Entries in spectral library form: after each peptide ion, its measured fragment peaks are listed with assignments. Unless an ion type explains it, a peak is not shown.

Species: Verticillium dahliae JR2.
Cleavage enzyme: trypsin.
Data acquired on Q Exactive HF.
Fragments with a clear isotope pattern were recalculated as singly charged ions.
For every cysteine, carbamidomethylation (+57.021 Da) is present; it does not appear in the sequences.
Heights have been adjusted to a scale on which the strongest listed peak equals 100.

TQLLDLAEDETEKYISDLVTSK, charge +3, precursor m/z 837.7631
199.181	4	int(LL-CO)
201.124	6	int(IS)
202.118	5	a2
212.103	7	b2-H2O
213.087	3	b2-NH3
216.135	3	y2-H2O
227.175	3	int(LL)
229.118	7	int(LD)
230.114	100	b2
234.145	13	y2
300.155	5	int(DLA)
316.113	3	int(AED)
316.150	2	int(ISD)
325.188	3	b3-H2O
326.172	3	b3-NH3
335.193	34	y3
342.202	14	int(LLD)
343.198	39	b3
413.238	4	int(LDLA)
429.197	3	int(DLAE)
434.260	7	y4
456.281	3	b4
547.346	16	y5
571.309	3	b5
662.369	4	y6
749.403	20	y7
862.490	13	y8
1019.987	1	y18-NH3++
1025.555	21	y9
1141.592	20	y20++
1153.640	10	y10
1282.681	4	y11
1383.724	7	y12
1512.782	7	y13
1627.805	5	y14
1738.833	3	y15-H2O
1756.843	16	y15
1827.885	32	y16
1940.972	28	y17
2055.995	50	y18
2151.066	4	y19-H2O
2169.080	46	y19
Probability correct: 99%

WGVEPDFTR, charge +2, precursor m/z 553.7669
102.055	2	imm(E)
120.081	9	imm(F)
159.092	72	imm(W)
175.119	11	y1
201.123	7	int(VE-CO)
213.087	2	int(PD)
229.119	5	int(VE)
244.108	49	b2
276.166	3	y2
318.160	3	y5++
343.176	10	b3
423.235	27	y3
472.216	3	b4
538.263	5	y4
545.254	2	precursor-NH3++
618.288	3	y5-NH3
635.315	100	y5
746.346	11	y6-H2O
747.329	2	y6-NH3
764.354	29	y6
863.424	18	y7
920.448	46	y8
Probability correct: 99%

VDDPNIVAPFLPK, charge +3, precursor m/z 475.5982
120.081	26	imm(F)
129.102	33	y1-H2O
141.102	4	int(AP-CO)
147.112	15	y1
169.098	12	int(AP)
184.107	7	int(PN-CO)
187.107	4	a2
212.103	75	int(PN)
215.102	7	b2
217.133	19	int(PF-CO)
226.154	17	y2-H2O
228.133	3	int(NI)
244.166	100	y2
245.129	45	int(PF)
301.188	20	y5++
316.166	25	int(APF)
325.188	25	int(PNI)
327.130	7	int(DPN)
330.129	21	b3
357.248	22	y3
358.213	24	int(PFL)
424.255	7	int(PNIV)
427.180	4	b4
429.249	24	int(APFL)
440.212	5	int(DPNI)
442.154	5	int(DDPN)
504.317	7	y4
541.225	56	b5
601.372	65	y5
626.310	4	a6
637.282	6	b6-NH3
654.310	64	b6
672.408	73	y6
771.474	19	y7
Probability correct: 99%

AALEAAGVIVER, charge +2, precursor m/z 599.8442
86.097	71	imm(L/I)
102.055	2	imm(E)
115.087	13	a2
143.082	23	b2
157.134	6	int(AL-CO)
175.119	23	y1
185.128	10	int(AL)
201.087	5	int(EA)
215.140	19	int(LE-CO)
228.135	2	int(AGV)
243.134	38	int(LE)
254.114	2	int(EAA-H2O)
256.166	26	b3
272.124	7	int(EAA)
299.171	2	int(AAGV)
304.161	6	y2
314.171	24	int(ALE)
357.213	5	a4
367.196	2	b4-H2O
385.207	20	b4
403.231	11	y3
456.246	7	b5
516.313	30	y4
615.383	14	y5
672.403	74	y6
743.441	74	y7
814.479	100	y8
943.521	62	y9
1056.598	10	y10
Probability correct: 99%

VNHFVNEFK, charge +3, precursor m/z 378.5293
84.045	5	imm(E-H2O)
84.081	34	imm(K-NH3)
87.056	4	imm(N)
102.056	6	imm(E)
110.071	42	imm(H)
120.081	100	imm(F)
129.102	57	y1-H2O
130.086	28	y1-NH3
147.113	47	y1
186.124	4	a2
216.098	4	int(NE-CO)
224.116	4	int(NH-CO)
244.093	17	int(NE)
252.109	59	int(NH)
276.170	5	y2-H2O
285.132	5	int(HF)
294.181	59	y2
333.164	4	b3-H2O
334.151	4	b3-NH3
351.177	35	b3
399.177	12	int(NHF)
405.214	20	y3-H2O
460.733	10	y7++
470.250	12	a4
481.219	3	b4-NH3
498.244	14	b4
520.240	5	y4-NH3
537.265	19	y4
636.336	5	y5
783.403	25	y6
1017.477	8	y8-NH3
Probability correct: 99%

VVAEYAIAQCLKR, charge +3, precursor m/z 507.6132
136.076	42	imm(Y)
143.118	11	int(VA-CO)
157.133	9	int(AI-CO)
171.112	9	int(VA)
171.149	100	a2
173.092	18	int(AE-CO)
175.119	23	y1
185.128	6	int(AI)
199.144	38	b2
201.088	25	int(AE)
207.113	6	int(YA-CO)
235.108	15	int(YA)
265.116	7	int(EY-CO)
270.182	5	b3
293.114	2	int(EY)
303.210	3	y2
346.140	2	int(AEY-H2O)
348.192	2	int(YAI)
364.150	36	int(AEY)
388.214	6	y6++
399.223	2	b4
416.298	3	y3
435.187	25	int(AEYA)
576.328	13	y4
626.327	3	y10++
704.387	25	y5
775.425	87	y6
871.483	2	y7-NH3
888.510	46	y7
959.539	45	y8
1122.606	31	y9
1322.689	23	y11
Probability correct: 99%